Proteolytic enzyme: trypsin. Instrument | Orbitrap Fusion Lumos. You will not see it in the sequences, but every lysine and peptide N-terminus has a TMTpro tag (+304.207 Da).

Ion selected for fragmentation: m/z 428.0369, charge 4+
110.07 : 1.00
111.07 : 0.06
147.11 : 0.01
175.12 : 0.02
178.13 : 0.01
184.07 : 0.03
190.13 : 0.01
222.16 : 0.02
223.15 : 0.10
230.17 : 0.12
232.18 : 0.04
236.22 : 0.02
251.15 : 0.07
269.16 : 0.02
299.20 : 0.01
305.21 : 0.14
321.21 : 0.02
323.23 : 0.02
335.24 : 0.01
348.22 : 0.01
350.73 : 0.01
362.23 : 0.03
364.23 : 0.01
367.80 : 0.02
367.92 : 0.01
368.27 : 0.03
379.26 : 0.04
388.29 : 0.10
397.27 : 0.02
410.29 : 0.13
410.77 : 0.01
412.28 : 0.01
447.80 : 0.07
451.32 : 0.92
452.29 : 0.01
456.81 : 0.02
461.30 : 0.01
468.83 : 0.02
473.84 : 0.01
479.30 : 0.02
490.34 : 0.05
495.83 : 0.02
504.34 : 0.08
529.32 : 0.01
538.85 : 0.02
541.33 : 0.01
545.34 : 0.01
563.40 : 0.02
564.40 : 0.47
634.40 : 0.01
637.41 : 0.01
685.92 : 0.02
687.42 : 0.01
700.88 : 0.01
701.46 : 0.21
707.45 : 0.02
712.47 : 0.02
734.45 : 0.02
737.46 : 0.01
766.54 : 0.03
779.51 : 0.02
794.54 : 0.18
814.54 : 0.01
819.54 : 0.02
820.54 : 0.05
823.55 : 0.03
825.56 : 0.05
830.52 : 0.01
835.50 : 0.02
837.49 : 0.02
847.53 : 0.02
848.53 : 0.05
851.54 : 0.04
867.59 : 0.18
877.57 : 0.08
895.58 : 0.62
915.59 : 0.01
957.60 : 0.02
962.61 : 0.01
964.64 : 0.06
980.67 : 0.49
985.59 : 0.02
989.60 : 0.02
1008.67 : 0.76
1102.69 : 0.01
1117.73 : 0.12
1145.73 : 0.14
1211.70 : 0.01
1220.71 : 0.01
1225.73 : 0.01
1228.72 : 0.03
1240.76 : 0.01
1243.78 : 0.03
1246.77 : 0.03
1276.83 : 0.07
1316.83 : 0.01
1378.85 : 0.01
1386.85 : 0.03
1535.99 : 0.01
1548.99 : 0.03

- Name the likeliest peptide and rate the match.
  GKTLHIK - 99%

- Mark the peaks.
  110.07: Imm-H, 111.07: Imm-H M+1, 223.15: int. LH-28, 251.15: int. LH, 305.21: tag ion, 362.23: b1, 364.23: int. LHI, 451.32: y1, 495.83: b4-18(2+), 564.40: y2, 701.46: y3, 766.54: a2, 794.54: b2, 814.54: y4, 867.59: a3, 877.57: b3-18, 895.58: b3, 915.59: y5, 980.67: a4, 1008.67: b4, 1117.73: a5, 1145.73: b5

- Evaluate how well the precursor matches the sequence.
  m/z calculated: 428.0368. Resulting error: +0.2 ppm.